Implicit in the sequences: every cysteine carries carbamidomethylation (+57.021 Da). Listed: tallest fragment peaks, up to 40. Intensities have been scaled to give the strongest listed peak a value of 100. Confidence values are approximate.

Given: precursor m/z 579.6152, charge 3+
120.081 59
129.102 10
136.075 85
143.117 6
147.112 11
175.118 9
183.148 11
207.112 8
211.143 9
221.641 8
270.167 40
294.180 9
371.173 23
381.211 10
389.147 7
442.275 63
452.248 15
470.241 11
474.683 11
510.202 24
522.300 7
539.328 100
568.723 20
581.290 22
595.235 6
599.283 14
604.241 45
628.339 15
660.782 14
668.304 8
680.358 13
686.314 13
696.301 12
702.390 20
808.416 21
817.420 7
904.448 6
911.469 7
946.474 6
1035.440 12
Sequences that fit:
1) PLCVESFSDYPPLGR	secure, 99%
Monoisotopic mass: 1735.8240 Da; Precursor error: -0.1 ppm; Share of listed intensity explained: 64%; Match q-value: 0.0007; Protein: Elongation factor 1-alpha (LOC115578801, A0A671YTW0); Residues: 409-423; Organism: Sparus aurata; Order not shown by the fragments: P1-L2, P12-G14
Interpreted peaks:
539.33,y5
136.08,immonium Y
442.28,y4
120.08,immonium F
270.17,y5++
371.17,b3
702.39,y6
599.28,b5
686.31,b6
1035.44,b9
470.24,b4
183.15,a2
211.14,b2
175.12,y1
668.30,b6-H2O
221.64,y4++
817.42,y7
389.15,internal CVE
522.30,y5-NH3
904.45,y8

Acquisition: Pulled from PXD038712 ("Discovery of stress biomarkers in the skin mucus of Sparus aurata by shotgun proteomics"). Derived from Sparus aurata. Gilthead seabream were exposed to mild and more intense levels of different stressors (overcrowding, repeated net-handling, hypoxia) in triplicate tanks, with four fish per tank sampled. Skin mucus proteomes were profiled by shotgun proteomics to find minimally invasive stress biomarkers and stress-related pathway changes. The protein sample was treated with trypsin for digestion. The experiment used Q Exactive as its mass spectrometer.